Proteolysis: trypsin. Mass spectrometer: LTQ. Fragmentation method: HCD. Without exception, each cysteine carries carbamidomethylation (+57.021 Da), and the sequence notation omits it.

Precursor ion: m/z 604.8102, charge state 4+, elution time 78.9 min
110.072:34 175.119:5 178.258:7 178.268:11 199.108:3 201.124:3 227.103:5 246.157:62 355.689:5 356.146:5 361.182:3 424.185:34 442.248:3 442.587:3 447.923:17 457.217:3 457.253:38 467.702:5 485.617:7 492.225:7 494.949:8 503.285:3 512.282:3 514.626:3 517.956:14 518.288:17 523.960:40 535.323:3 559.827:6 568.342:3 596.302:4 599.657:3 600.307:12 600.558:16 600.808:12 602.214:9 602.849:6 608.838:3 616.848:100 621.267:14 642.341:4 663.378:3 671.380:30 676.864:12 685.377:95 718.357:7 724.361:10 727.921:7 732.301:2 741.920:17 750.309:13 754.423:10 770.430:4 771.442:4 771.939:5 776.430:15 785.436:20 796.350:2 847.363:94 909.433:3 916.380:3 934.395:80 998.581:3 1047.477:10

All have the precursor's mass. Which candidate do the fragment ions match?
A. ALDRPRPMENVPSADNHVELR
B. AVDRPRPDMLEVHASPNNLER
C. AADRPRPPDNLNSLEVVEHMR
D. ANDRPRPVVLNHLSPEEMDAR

ANDRPRPVVLNHLSPEEMDAR, candidate D. Looking at matched b and y ions, we get 1 for A, 2 for B, 1 for C and 24 for D.

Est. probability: 99%
Identified fragments: 175.119 = y1, 246.157 = y2, 361.182 = y3, 492.225 = y4, 621.267 = y5, 750.309 = y6, 847.363 = y7, 424.185 = y7 2+, 934.395 = y8, 467.702 = y8 2+, 1047.477 = y9, 457.217 = b4, 355.689 = b6 2+, 503.285 = b9 2+, 559.827 = b10 2+, 616.848 = b11 2+, 685.377 = b12 2+, 457.253 = b12 3+, 741.920 = b13 2+, 494.949 = b13 3+, 785.436 = b14 2+, 523.960 = b14 3+, 642.341 = b17 3+, 724.361 = b19 3+, 732.301 = y6-H2O, 916.380 = y8-H2O, 676.864 = b12-NH3 2+, 776.430 = b14-H2O 2+, 600.307 = precursor-H2O 4+, 600.558 = precursor-NH3 4+, 199.108 = int. PE-CO, 201.124 = int. LS, 227.103 = int. PE, 356.146 = int. PEE, 602.214 = int. PEEMD, 110.072 = imm(H), 600.808 = precursor-NH3 4+ 13C